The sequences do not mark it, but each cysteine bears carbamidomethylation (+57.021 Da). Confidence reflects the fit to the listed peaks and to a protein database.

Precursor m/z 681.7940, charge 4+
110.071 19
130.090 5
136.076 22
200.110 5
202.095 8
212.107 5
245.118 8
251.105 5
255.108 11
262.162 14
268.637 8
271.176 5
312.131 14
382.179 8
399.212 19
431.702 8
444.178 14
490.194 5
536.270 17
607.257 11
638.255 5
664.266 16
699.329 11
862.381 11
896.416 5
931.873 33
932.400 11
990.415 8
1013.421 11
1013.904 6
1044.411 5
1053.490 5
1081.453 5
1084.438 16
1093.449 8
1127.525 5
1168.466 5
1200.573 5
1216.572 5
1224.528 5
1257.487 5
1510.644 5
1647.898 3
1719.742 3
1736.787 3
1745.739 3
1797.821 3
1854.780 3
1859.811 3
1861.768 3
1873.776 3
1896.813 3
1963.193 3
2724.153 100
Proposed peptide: DRGDYYGGSLDRGDYGDYYHHSR, very likely, 90%
Modifications: none | Chemical formula: C117H158N36O41 | Calculated monoisotopic mass: 2723.1385 Da | Precursor error: +3.1 ppm | Matched intensity: 61% | Bond coverage: 6 of 22 | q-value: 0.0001 | Order not shown by the fragments: D1-D4, Y6-D17, H21-R23
Peaks accounted for:
immonium H: 110.071
immonium Y: 136.076
y3(2+): 200.110
b2-NH3: 255.108
y4(2+): 268.637
b3-NH3: 312.131
y3-NH3: 382.179
y3: 399.212
y6(2+): 431.702
b4: 444.178
y4: 536.270
b5: 607.257
y5: 699.329
y6: 862.381
b17(2+): 931.873
b18(2+): 1013.421
b14-NH3: 1510.644
prec: 2724.153

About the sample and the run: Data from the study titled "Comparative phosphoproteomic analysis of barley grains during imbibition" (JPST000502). The study asks how after-ripening, which reduces grain dormancy, changes phosphosignaling in barley embryos during water imbibition. Freshly harvested and after-ripened half-grains were imbibed for 0, 1, 3 and 10 h, and the phosphoproteomes of the dissected embryos were compared. Experimental condition: organism: Hordeum vulgare; strain: Golden Promise; material: embryo; extract: phosphopeptide enrichment (HAMMOC, titania). Enzymatic digestion was performed using trypsin. Mass spectrometer: TripleTOF 5600.